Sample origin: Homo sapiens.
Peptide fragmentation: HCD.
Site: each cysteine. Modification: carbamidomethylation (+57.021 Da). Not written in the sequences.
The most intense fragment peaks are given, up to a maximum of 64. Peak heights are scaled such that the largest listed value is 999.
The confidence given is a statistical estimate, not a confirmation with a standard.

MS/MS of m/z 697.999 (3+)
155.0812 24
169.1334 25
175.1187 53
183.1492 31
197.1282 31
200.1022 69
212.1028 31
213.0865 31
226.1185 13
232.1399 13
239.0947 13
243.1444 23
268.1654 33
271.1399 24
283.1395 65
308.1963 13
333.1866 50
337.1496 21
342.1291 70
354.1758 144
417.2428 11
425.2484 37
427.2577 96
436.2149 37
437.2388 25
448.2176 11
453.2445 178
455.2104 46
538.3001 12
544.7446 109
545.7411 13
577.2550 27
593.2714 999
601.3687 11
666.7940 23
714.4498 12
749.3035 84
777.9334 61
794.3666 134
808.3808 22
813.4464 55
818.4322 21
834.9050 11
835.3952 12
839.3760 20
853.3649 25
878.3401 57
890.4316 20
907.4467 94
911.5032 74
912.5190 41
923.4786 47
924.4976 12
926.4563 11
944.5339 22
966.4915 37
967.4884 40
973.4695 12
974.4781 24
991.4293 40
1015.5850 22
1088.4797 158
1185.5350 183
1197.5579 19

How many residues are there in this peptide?
Peptide length = 20 residues.

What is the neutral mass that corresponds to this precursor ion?
2090.975 Da = 3 × (m/z − 1.00728).

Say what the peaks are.
  593.27 y11^2
  1185.54 y11
  453.24 b5
  1088.48 y10
  354.18 b4
  794.37 b8
  544.74 y10^2
  907.45 b9
  749.30 y7
  342.13 int(PDE)
  283.14 b3
  878.34 y8
  175.12 y1
  333.19 y3
  455.21 int(PDEI)
  991.43 y9
  425.25 a5
  436.21 b5-NH3
  268.17 int(AVP)
  212.10 b2
  197.13 int(VP)
  213.09 int(PD)
  577.26 y5
  169.13 int(VP-CO)
  437.24 int(EIPP)
  337.15 b4-NH3
  308.20 int(IPP)
  448.22 y4

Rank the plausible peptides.
PNAAVPDEIPPLEGDEDASR - 0.99

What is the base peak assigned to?
The m/z 593.2714 peak is y11^2, meaning the last 11 residues (PPLEGDEDASR), charge 2+.